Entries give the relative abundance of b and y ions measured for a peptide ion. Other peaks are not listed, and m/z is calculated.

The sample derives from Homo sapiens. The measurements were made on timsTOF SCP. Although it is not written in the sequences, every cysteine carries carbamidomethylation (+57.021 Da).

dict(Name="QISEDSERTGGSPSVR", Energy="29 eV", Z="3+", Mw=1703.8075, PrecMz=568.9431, mz=np.array([458.27, 523.27, 545.30, 566.79, 602.33, 624.30, 659.35, 688.82, 732.34, 760.39, 788.88]), intensity=np.array([31, 75, 44, 64, 51, 45, 72, 90, 100, 64, 67]), ion=["y4", "y10++", "y5", "y11++", "y6", "y12++", "y7", "y13++", "y14++", "y8", "y15++"])

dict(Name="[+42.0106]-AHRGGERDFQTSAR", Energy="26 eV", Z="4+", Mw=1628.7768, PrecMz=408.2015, mz=np.array([251.11, 333.19, 434.24, 461.22, 521.26, 534.75, 562.29, 583.78, 598.78, 612.29, 709.36, 806.40]), intensity=np.array([53, 35, 90, 53, 56, 52, 53, 49, 48, 100, 18, 60]), ion=["b2", "y3", "y4", "b8++", "b5", "b9++", "y5", "y10++", "b10++", "y11++", "y6", "b7"])

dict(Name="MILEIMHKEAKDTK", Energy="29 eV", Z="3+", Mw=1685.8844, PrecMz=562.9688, mz=np.array([245.13, 246.14, 363.19, 491.28, 600.82, 665.35, 691.36, 720.37, 721.89, 819.46, 956.52, 1087.56]), intensity=np.array([30, 73, 66, 47, 100, 56, 29, 82, 97, 36, 56, 30]), ion=["b2", "y4++", "y3", "y4", "y10++", "y11++", "y6", "b12++", "y12++", "y7", "y8", "y9"])

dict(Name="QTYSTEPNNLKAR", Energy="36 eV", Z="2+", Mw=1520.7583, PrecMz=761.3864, mz=np.array([246.16, 374.25, 487.34, 601.38, 812.47, 941.52, 1129.60]), intensity=np.array([67, 100, 62, 16, 93, 100, 17]), ion=["y2", "y3", "y4", "y5", "y7", "y8", "y10"])

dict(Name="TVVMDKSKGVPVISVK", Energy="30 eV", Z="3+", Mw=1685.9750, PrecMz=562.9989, mz=np.array([201.12, 246.18, 300.19, 321.71, 333.21, 446.30, 545.37, 546.26, 628.88, 642.42, 694.40, 743.94, 793.47, 798.51, 926.60]), intensity=np.array([38, 16, 71, 100, 19, 74, 16, 32, 8, 23, 37, 82, 73, 18, 29]), ion=["b2", "y2", "b3", "y6++", "y3", "y4", "y5", "b5", "y12++", "y6", "y13++", "y14++", "y15++", "y8", "y9"])

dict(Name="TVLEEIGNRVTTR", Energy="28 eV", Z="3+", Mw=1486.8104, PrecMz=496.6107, mz=np.array([314.21, 377.21, 402.23, 458.77, 476.28, 506.77, 523.29, 587.81, 644.35, 693.89, 746.43, 803.45]), intensity=np.array([19, 23, 39, 93, 32, 25, 83, 100, 68, 27, 19, 26]), ion=["b3", "y3", "y7++", "y8++", "y4", "b9++", "y9++", "y10++", "y11++", "y12++", "y6", "y7"])

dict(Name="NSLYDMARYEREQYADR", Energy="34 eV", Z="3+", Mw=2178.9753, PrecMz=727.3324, mz=np.array([202.08, 290.15, 315.17, 361.18, 469.23, 476.22, 533.75, 593.26, 615.28, 652.30, 728.85, 764.85, 781.35, 933.42, 945.93, 989.96, 1003.44, 1243.54]), intensity=np.array([45, 22, 94, 59, 63, 78, 11, 47, 99, 53, 11, 100, 11, 66, 57, 53, 57, 13]), ion=["b2", "y2", "b3", "y3", "y7++", "b8++", "y8++", "b5", "y9++", "y5", "y11++", "b12++", "y6", "y14++", "b15++", "y15++", "b16++", "b10"])

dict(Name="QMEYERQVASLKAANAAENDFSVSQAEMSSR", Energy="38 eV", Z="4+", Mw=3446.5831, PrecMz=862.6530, mz=np.array([262.15, 349.18, 389.15, 404.68, 448.20, 480.22, 497.73, 532.75, 552.21, 609.27, 680.30, 732.37, 803.41, 808.36, 860.43, 895.39, 895.95, 931.46, 957.42, 994.46, 995.99, 1081.49, 1110.52, 1135.52, 1228.56]), intensity=np.array([32, 88, 62, 64, 93, 66, 80, 85, 75, 49, 100, 55, 22, 73, 76, 51, 71, 67, 96, 59, 76, 55, 64, 33, 33]), ion=["y2", "y3", "b3", "y7++", "y8++", "y4", "y9++", "b8++", "b4", "y5", "y6", "b12++", "b14++", "y7", "b15++", "y8", "b16++", "b17++", "y18++", "y9", "b18++", "y10", "b20++", "b9", "y11"])

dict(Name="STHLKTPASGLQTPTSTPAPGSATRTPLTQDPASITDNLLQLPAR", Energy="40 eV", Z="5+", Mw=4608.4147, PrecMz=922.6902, mz=np.array([326.15, 343.21, 383.22, 439.23, 456.29, 490.76, 547.30, 567.32, 584.35, 611.33, 627.36, 661.86, 668.37, 697.44, 754.93, 760.91, 804.42, 810.52, 836.46, 854.95, 876.47, 923.49, 924.56, 938.99, 1039.59, 1093.60, 1140.64, 1223.64, 1253.72]), intensity=np.array([21, 91, 92, 57, 50, 55, 60, 54, 75, 90, 100, 71, 41, 70, 30, 56, 46, 54, 41, 42, 85, 50, 47, 72, 80, 45, 10, 69, 62]), ion=["b3", "y3", "b7++", "b4", "y4", "b10++", "b11++", "b5", "y5", "b12++", "y11++", "b13++", "b6", "y6", "y14++", "b15++", "b16++", "y7", "b8", "b17++", "y16++", "b9", "y8", "b19++", "y9", "b11", "y10", "b25++", "y11"])

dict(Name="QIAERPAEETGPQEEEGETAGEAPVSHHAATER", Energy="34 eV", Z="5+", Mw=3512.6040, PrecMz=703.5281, mz=np.array([454.72, 547.28, 552.78, 588.30, 652.82, 681.33, 704.35, 716.85, 768.87, 908.43, 1007.50, 1104.55]), intensity=np.array([65, 40, 96, 49, 100, 48, 93, 71, 81, 44, 12, 50]), ion=["y8++", "y5", "y10++", "y11++", "y12++", "y13++", "b13++", "y14++", "b14++", "y8", "y9", "y10"])